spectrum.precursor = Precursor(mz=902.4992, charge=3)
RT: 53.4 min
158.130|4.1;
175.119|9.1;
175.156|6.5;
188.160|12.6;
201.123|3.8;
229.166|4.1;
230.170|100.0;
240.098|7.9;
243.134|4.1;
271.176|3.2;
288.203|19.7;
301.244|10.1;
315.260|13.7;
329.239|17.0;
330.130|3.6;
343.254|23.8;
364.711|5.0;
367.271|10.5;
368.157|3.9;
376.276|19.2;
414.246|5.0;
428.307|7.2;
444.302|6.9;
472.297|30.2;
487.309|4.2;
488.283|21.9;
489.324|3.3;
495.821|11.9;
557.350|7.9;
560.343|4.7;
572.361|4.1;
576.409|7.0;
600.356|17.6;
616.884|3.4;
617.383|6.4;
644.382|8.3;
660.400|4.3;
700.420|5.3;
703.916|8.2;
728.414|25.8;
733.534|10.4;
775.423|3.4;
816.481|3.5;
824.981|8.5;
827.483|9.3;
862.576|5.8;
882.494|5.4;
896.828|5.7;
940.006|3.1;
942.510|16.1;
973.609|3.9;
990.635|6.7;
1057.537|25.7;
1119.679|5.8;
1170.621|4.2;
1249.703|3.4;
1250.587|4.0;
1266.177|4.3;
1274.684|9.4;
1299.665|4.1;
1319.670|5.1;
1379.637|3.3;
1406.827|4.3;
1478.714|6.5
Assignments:
y1 +K[TMT6plex]: 376.276
y2 +K[TMT6plex]: 733.534
y2(2+): 367.271
y3 +E: 862.576
y4 +Q: 990.635
y4(2+): 495.821
y5 +E: 1119.679
y5(2+): 560.343
y6(2+) +L: 616.884
y7(2+) +S: 660.400
y8 +S: 1406.827
y8(2+): 703.916
y10(2+) +LE: 824.981
y11(2+) +D: 882.494
y12(2+) +D: 940.006
b1 +[TMT6plex]-L: 343.254
b2 +E: 472.297
b3 +Q: 600.356
b4 +Q: 728.414
b5 +V: 827.483
b6 +D: 942.510
b7 +D: 1057.537
b8 +L: 1170.621
b9 +E: 1299.665
y4-NH3: 973.609
y4-NH3(2+): 487.309
a1: 315.260
a2: 444.302
a3: 572.361
a4: 700.420
prec-NH3(3+): 896.828
int(SL): 201.123
int(LE): 243.134
int(VDD): 330.130
cleaved tag: 230.170
Suggested sequence: [TMT6plex]-LEQQVDDLESSLEQEK[TMT6plex]K[TMT6plex]
Posterior probability: 99%
Modified residues: a TMT 6/10/11-plex tag on the N-terminus, a TMT 6/10/11-plex tag on K16 and a TMT 6/10/11-plex tag on K17; Elemental formula: C108[13C]12H200N25[15N]3O41; Precursor error: +0.7 ppm; Explained intensity: 67%; From protein: Myosin-3 (Myh3, P13541); Protein positions: 1028-1044; Taxon: Mus musculus

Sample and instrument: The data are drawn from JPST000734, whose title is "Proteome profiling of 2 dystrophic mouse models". Organism: Mus musculus. Sample details: strain: C57BL/6 background; material: tibialis anterior muscle; health: mixed: healthy and Duchenne muscular dystrophy models; time: 16 weeks of age; multiplexed genotypes: wild type, mdx, mdx52 (3 mice each); fraction: IEF fraction 25. Protease: trypsin. Spectra from Q Exactive, fragmentation method HCD.